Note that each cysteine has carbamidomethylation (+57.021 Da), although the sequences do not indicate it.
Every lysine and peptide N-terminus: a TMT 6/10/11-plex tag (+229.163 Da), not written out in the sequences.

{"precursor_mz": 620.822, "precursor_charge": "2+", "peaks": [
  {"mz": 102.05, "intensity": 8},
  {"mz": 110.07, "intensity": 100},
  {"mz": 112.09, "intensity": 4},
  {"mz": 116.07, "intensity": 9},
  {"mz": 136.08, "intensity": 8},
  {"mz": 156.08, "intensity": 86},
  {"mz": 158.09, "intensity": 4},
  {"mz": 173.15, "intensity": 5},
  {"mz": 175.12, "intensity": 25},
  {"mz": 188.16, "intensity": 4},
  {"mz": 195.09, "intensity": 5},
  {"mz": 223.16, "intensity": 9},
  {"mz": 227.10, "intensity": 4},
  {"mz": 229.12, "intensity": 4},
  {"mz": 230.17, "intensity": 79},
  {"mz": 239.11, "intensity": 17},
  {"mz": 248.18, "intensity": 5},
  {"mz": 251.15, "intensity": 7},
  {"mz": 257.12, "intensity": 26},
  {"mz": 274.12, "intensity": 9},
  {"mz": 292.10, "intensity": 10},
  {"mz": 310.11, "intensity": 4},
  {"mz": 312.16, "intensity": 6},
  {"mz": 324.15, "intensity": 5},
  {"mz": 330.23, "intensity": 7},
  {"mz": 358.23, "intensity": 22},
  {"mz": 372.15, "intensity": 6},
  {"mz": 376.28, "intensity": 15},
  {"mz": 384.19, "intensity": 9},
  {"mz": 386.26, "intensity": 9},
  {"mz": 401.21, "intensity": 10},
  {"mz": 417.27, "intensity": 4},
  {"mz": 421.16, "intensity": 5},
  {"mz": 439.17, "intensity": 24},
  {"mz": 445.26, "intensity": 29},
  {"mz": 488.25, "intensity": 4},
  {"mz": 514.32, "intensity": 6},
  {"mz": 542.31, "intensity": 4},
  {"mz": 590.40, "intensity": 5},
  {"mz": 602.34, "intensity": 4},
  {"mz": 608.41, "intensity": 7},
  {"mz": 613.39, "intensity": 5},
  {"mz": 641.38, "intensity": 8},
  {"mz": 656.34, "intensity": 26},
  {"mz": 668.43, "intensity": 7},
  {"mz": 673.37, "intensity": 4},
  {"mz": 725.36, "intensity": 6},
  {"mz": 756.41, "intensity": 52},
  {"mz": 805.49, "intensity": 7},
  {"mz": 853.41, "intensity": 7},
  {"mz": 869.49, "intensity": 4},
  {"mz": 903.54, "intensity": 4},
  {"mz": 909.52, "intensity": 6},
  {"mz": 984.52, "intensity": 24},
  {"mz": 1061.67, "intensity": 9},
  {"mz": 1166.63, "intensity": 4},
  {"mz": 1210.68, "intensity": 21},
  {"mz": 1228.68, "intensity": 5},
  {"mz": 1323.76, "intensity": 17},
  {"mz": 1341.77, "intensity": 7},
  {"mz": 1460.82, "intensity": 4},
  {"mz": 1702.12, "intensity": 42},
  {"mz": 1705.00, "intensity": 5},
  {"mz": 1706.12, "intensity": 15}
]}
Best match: QSPVDIDTH
P(correct): 99%
Other contenders: -
Modifications: only the fixed ones | Protein: Carbonic anhydrase 2 (CA2, P00918) | Protein positions: 28-36 | Neutral mass: 1239.629 Da | Termini: one end was not made by the enzyme
Peak assignments: 110.07 [immonium H], 156.08 [y(1)], 230.17 [whole tag], 756.41 [b(5)], 445.26 [b(2)], 257.12 [y(2)], 984.52 [b(7)], 358.23 [b(1)], 239.11 [y(2)-H2O], 641.38 [b(4)], 330.23 [a(1)], 372.15 [y(3)], 514.32 [a(3)], 312.16 [int(PVD)], 613.39 [a(4)], 417.27 [a(2)], 542.31 [b(3)], 869.49 [b(6)], 229.12 [int(DI)]

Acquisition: Derived from Homo sapiens. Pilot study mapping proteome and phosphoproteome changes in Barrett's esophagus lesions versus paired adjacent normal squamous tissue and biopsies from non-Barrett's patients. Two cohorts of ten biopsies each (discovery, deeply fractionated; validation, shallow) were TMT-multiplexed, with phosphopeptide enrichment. Peptides were generated by digestion with trypsin. Instrument: Q Exactive HF-X. Fragment peaks have been charge-reduced to 1+ wherever their charge could be determined.